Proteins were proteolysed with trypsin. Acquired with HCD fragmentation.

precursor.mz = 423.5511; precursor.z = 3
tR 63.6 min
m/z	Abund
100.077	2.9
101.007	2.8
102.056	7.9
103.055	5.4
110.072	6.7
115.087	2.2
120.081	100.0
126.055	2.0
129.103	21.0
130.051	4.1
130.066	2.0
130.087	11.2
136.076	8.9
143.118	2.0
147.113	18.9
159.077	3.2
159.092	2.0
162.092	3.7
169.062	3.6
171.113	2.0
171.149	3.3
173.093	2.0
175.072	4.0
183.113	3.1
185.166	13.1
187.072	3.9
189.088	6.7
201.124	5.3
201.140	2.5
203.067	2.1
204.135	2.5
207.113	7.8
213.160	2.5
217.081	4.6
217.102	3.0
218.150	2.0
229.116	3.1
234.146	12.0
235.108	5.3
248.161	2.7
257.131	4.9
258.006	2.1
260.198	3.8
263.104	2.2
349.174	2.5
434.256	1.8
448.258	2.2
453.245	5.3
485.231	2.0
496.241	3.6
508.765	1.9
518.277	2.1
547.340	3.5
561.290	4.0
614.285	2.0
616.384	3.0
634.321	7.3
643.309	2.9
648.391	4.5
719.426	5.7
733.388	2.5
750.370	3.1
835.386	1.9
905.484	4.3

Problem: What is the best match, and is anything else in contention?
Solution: FSEGEATLRMK (almost certain, 99%)

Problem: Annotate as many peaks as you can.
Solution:
102.056  Imm-E
120.081  Imm-F
129.103  y1-H2O
130.087  y1-NH3
147.113  y1
159.077  internal EG-CO
169.062  internal EG-H2O
173.093  internal AT
187.072  internal EG
189.088  internal SE-CO
207.113  a2
217.081  internal SE
235.108  b2
434.256  y3
453.245  y8 2+
508.765  y9-H2O 2+
547.340  y4
561.290  y10 2+
648.391  y5
719.426  y6
835.386  b8
905.484  y8

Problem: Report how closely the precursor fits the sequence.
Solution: That is an error of +6.6 ppm, since the calculated m/z is 423.5483.

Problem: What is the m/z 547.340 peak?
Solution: That's y4 at m/z 547.340, in other words the last 4 residues (LRMK), charge 1+.

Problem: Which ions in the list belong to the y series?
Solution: y1, y3, y4, y5, y6, y8 and y10.